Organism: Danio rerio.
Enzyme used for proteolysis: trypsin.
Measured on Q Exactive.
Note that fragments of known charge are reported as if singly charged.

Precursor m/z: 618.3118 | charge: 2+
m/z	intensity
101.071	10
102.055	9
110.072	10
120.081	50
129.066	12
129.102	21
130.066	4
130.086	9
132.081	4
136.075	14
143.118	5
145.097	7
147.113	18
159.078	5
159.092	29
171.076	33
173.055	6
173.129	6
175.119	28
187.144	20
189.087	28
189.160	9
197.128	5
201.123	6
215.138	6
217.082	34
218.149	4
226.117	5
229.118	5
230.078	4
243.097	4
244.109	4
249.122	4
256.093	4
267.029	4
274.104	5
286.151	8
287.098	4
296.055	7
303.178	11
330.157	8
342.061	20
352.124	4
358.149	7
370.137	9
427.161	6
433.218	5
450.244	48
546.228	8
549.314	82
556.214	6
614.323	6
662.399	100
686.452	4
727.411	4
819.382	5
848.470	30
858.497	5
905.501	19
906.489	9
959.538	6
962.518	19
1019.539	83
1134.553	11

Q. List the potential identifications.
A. TDGGGWIVFQR
How sure: 99%
Close rivals: n/a

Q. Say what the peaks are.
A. 662.399: y5, 1019.539: y9, 549.314: y4, 120.081: imm. F, 450.244: y3, 217.082: b2, 848.470: y6, 159.092: imm. W, 189.087: a2, 175.119: y1, 905.501: y7, 962.518: y8, 1134.553: y10, 303.178: y2, 101.071: imm. Q, 370.137: b5-H2O, 286.151: y2-NH3, 358.149: int GGGW, 556.214: b6-H2O, 173.055: int DG, 274.104: b3, 433.218: y3-NH3, 244.109: int GW, 256.093: b3-H2O, 287.098: int DGGG, 230.078: int DGG